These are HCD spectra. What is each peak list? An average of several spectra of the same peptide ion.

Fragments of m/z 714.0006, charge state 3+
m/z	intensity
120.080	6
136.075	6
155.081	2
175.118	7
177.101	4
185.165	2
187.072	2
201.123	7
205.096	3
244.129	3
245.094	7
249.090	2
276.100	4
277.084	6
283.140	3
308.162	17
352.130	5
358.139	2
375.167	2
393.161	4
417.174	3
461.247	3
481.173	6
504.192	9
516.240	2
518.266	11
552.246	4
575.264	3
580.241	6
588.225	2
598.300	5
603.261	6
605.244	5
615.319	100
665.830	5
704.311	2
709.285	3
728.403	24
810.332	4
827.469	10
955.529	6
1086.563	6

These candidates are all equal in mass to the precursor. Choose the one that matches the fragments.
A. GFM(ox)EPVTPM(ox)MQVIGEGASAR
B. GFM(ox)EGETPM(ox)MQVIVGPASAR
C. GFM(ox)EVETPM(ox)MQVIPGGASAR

Option C, GFM(ox)EVETPM(ox)MQVIPGGASAR.

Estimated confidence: 85%
Runners-up: GFM(ox)EVETPMM(ox)QVIPGGASAR (10%)
Explained peaks under the best match: {"175.118": "y1", "461.247": "y5", "518.266": "y6", "615.319": "y7", "308.162": "y7++", "728.403": "y8", "827.469": "y9", "955.529": "y10", "1086.563": "y11", "665.830": "y13++", "205.096": "b2", "352.130": "b3", "481.173": "b4", "580.241": "b5", "709.285": "b6", "810.332": "b7", "417.174": "b4-CH4SO", "516.240": "b5-CH4SO", "177.101": "a2", "552.246": "a5", "155.081": "int(PG)", "245.094": "int(PM(ox))", "249.090": "int(M(ox)E-CO)", "277.084": "int(M(ox)E)", "283.140": "int(PGGA)", "504.192": "int(PM(ox)MQ)", "603.261": "int(PM(ox)MQV)", "120.080": "Imm-F"}